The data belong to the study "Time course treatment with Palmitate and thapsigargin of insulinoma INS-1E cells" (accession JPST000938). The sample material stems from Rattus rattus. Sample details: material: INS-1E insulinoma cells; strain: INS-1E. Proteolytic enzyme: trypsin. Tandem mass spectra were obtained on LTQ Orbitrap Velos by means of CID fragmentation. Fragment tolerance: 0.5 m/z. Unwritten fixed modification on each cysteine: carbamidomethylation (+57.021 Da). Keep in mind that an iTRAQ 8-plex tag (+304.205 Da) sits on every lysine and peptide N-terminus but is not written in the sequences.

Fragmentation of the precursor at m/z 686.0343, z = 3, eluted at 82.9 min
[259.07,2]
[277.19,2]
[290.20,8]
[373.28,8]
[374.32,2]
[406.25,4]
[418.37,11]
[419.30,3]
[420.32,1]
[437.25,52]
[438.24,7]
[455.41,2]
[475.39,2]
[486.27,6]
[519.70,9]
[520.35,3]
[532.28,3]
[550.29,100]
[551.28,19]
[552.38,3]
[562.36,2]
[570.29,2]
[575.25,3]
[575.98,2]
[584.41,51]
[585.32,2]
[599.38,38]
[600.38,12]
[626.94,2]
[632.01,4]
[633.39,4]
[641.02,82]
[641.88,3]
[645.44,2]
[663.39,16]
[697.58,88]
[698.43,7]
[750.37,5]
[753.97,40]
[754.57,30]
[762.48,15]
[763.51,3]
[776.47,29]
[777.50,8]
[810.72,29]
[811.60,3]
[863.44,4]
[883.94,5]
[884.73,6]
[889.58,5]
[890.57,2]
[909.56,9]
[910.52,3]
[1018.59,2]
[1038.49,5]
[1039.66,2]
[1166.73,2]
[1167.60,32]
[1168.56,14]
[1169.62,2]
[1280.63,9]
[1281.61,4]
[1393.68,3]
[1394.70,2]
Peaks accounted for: 290.20 -> y2, 437.25 -> y3, 550.29 -> y4, 663.39 -> y5, 776.47 -> y6, 889.58 -> y7, 1018.59 -> y8, 418.37 -> b1, 475.39 -> b2, 562.36 -> b3, 633.39 -> b4, 762.48 -> b5, 909.56 -> b6, 1038.49 -> b7, 519.70 -> b7²⁺, 1167.60 -> b8, 584.41 -> b8²⁺, 1280.63 -> b9, 641.02 -> b9²⁺, 1393.68 -> b10, 697.58 -> b10²⁺, 753.97 -> b11²⁺, 810.72 -> b12²⁺, 883.94 -> b13²⁺, 532.28 -> y4-H2O, 645.44 -> y5-H2O, 632.01 -> b9-H2O²⁺, 438.24 -> y3 iso1, 551.28 -> y4 iso1, 763.51 -> b5 iso1, 777.50 -> y6 iso1, 890.57 -> y7 iso1, 910.52 -> b6 iso1, 1039.66 -> b7 iso1, 1168.56 -> b8 iso1, 1281.61 -> b9 iso1, 1394.70 -> b10 iso1
Putative IDs:
- IGSAEFEELLLLM(+15.99)DR: high, 99%
Modifications: oxidation on M13
Intensity explained: 81%
Bond coverage: 13 of 14
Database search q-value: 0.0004
Protein: G protein-coupled receptor associated sorting protein 2 (Gprasp2, D4A542)
Protein positions: 593-607
Observed mass: 2055.081 Da
Order taken from the database: D14-R15